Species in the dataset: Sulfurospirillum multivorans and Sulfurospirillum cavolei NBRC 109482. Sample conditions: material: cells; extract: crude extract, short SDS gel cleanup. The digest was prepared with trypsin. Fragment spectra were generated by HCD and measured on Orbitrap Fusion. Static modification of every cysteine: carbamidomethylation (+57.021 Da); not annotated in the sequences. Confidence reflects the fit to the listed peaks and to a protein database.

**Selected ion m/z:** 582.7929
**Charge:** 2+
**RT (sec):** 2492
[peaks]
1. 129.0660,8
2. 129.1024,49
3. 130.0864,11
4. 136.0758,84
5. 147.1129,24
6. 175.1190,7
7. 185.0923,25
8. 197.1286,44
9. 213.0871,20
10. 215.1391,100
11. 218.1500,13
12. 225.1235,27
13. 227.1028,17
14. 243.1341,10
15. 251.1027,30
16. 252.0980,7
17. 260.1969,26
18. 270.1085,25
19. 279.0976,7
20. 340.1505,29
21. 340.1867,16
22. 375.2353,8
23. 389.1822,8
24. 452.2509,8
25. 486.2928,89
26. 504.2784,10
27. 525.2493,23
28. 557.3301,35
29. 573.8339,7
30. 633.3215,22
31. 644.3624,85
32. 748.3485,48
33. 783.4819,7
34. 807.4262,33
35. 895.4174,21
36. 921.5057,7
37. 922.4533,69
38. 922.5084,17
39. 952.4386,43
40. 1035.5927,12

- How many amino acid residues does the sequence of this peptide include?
  A total of 10 residues.

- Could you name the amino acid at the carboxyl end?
  Lysine (K)

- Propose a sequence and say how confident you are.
  EIDYSAPELK
Estimated confidence: 0.99

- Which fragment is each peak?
  y1-H2O at 129.1024, y1-NH3 at 130.0864, immonium Y at 136.0758, y1 at 147.1129, a2 at 215.1391, b2-H2O at 225.1235, int. PE at 227.1028, b2 at 243.1341, int. YS at 251.1027, y2 at 260.1969, int. DY at 279.0976, b3-H2O at 340.1505, int. PEL at 340.1867, y4 at 486.2928, y5 at 557.3301, y6 at 644.3624, y7 at 807.4262, y8 at 922.4533
Looks chimeric with: DPGFDEESLR, charge 2, m/z 582.76; its peaks: y1 at 175.1190, b2 at 213.0871, b3 at 270.1085, y3 at 375.2353, y4 at 504.2784, y5 at 633.3215, y6 at 748.3485, y7 at 895.4174, y8 at 952.4386